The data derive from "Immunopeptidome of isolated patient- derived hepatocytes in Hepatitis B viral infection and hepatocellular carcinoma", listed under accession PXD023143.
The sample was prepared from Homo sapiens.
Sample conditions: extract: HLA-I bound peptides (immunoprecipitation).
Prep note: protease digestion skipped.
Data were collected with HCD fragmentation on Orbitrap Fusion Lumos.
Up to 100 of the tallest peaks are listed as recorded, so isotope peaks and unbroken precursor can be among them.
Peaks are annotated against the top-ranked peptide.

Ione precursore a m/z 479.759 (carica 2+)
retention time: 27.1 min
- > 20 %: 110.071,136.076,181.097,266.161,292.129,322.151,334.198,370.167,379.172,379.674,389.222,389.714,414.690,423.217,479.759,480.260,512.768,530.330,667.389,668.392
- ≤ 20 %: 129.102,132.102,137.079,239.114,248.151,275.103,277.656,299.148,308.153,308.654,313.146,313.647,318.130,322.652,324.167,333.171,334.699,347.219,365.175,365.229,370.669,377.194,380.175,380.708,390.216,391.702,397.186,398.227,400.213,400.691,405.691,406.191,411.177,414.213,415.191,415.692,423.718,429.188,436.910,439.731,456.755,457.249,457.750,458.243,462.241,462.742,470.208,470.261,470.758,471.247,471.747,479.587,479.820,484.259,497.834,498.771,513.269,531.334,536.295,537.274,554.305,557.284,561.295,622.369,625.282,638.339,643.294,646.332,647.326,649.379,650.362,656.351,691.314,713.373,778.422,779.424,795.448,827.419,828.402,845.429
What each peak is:
m/z 110.07: imm H
m/z 132.10: y1
m/z 136.08: imm Y
m/z 137.08: imm Y isotope
m/z 275.10: b2-NH3
m/z 292.13: b2
m/z 334.20: y6²⁺
m/z 334.70: y6²⁺ isotope
m/z 365.23: int. HKV
m/z 389.71: y7-NH3²⁺
m/z 390.22: y7-NH3²⁺ isotope
m/z 398.23: y7²⁺
m/z 411.18: b3-H2O
m/z 414.21: b7²⁺
m/z 429.19: b3
m/z 470.76: p-H2O²⁺
m/z 471.25: p-NH3²⁺
m/z 471.75: p-NH3²⁺ isotope
m/z 479.76: p²⁺
m/z 480.26: p²⁺ isotope
m/z 530.33: y5
m/z 531.33: y5 isotope
m/z 557.28: b4
m/z 638.34: b5-H2O
m/z 650.36: y6-NH3
m/z 656.35: b5
m/z 667.39: y6
m/z 668.39: y6 isotope
m/z 713.37: b6
m/z 778.42: y7-NH3
m/z 779.42: y7-NH3 isotope
m/z 795.45: y7
m/z 827.42: b7
Possible peptides: {"YQHKVGNI": 0.99}
Modifications: none; Calculated mass: 957.5032 Da; Explained intensity: 41%